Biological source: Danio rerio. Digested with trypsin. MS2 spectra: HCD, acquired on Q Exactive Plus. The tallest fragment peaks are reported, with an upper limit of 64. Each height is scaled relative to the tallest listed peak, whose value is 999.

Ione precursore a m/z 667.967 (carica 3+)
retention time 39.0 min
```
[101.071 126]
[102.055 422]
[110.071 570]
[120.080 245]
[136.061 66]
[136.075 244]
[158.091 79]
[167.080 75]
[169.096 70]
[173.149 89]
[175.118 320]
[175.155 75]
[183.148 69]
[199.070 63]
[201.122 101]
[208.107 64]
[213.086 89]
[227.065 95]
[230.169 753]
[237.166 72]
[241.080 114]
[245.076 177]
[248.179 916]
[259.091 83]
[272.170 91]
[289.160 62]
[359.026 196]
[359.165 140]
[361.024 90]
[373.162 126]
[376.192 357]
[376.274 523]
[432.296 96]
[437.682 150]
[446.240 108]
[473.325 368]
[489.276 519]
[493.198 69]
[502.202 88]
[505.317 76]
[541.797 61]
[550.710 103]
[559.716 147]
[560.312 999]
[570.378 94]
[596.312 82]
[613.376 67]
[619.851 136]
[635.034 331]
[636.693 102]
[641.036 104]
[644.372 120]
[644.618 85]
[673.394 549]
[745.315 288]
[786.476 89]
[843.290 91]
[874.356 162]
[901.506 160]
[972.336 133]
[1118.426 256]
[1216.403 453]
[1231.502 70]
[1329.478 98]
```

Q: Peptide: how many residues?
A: Length: 15 residues.

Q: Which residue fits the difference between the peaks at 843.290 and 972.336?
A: The residue mass of glutamate (E) is 129.043, which matches the gap of 129.046.

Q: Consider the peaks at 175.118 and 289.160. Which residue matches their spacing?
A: The gap amounts to 114.042; the matching residue is asparagine (N) at residue mass 114.043.

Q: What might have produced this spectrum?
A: (+229.16)-SEDS(+79.97)DEEDLLAISNR
Probability correct: 85%
Not ruled out: (+229.16)-S(+79.97)EDSDEEDLLAISNR, probability 10%

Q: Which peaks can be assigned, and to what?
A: 102.06 -> imm E, 158.09 -> y1-17, 175.12 -> y1, 230.17 -> whole tag, 289.16 -> y2, 359.17 -> y3-17, 376.19 -> y3, 446.24 -> b2, 489.28 -> y4, 560.31 -> y5, 673.39 -> y6, 745.32 -> b5-98, 786.48 -> y7, 843.29 -> b5, 874.36 -> b6-98, 901.51 -> y8, 972.34 -> b6, 1118.43 -> b8-98, 1216.40 -> b8, 1231.50 -> b9-98, 1329.48 -> b9

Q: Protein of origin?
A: StAR-related lipid transfer protein 13 isoform X1 (stard13a, A0AC58GN08), residues 155 to 169.